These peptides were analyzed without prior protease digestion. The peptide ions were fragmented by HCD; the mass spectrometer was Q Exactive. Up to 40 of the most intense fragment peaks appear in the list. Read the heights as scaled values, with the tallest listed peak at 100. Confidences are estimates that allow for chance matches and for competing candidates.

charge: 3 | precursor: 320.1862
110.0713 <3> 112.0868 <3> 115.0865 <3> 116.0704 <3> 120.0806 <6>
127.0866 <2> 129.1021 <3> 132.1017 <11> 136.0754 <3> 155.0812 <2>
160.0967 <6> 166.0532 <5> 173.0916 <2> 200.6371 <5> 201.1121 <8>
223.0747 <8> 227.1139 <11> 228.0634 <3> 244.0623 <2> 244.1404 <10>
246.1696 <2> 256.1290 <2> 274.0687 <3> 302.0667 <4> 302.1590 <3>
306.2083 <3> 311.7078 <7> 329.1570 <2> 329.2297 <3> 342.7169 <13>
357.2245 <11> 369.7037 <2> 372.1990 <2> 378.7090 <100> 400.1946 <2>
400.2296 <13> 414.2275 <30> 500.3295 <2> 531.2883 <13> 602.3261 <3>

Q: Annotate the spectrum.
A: 112.0868 imm(R-NH3); 132.1017 y1; 227.1139 b2-NH3; 244.1404 b2; 329.1570 int(GRD); 329.2297 a3; 357.2245 b3; 369.7037 b7-H2O²⁺; 378.7090 b7²⁺; 400.1946 int(AGRD); 414.2275 b8²⁺; 531.2883 y5; 602.3261 y6

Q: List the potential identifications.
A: SRLAGRDAL
Assignment confidence: high, 99%

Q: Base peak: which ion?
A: m/z 378.7090 is identified as b7²⁺, representing the first 7 residues (SRLAGRD), charge 2+.

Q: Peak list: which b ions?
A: b2, b3, b7 and b8.

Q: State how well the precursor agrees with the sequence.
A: The theoretical value, m/z 320.1858, yields a relative error of +1.2 ppm.